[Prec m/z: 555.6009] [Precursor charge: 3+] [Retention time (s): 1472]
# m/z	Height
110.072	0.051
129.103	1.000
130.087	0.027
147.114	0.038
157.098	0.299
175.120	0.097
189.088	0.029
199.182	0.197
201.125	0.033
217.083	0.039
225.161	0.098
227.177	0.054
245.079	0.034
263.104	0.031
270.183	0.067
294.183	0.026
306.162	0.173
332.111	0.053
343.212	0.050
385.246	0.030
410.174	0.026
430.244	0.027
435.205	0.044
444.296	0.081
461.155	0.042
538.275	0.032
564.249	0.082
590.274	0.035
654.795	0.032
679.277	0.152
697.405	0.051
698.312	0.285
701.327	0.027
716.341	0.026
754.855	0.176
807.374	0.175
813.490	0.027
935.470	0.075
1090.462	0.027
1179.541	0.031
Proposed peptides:
* [Carbamyl]-IISEDEKKDEEMR | confident
PTMs: carbamylation on the N-terminus; Elemental formula: C67H113N19O28S; Calculated monoisotopic mass: 1663.7723 Da; Precursor mass error: +5.1 ppm; Intensity explained: 76%; Bonds covered: 11 of 12; Species: Homo sapiens
Fragment annotation: 175.120 [y1]; 306.162 [y2]; 435.205 [y3]; 564.249 [y4]; 679.277 [y5]; 807.374 [y6]; 935.470 [y7]; 1179.541 [y9]; 590.274 [y9(2+)]; 654.795 [y10(2+)]; 698.312 [y11(2+)]; 754.855 [y12(2+)]; 157.098 [b1]; 270.183 [b2]; 129.103 [a1]; 189.088 [internal SE-CO]; 201.125 [internal IS]; 217.083 [internal SE]; 245.079 [internal ED]; 332.111 [internal SED]; 461.155 [internal SEDE]

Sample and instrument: The sample derives from Homo sapiens. Sample conditions: clinical group: histologically normal; time: adult; material: monocytes; extract: basic reversed-phase peptide fractionation; method: basic reversed-phase fractionation, LTQ Orbitrap Velos; fraction: 07. The digest was prepared with trypsin. Fragmentation method: HCD.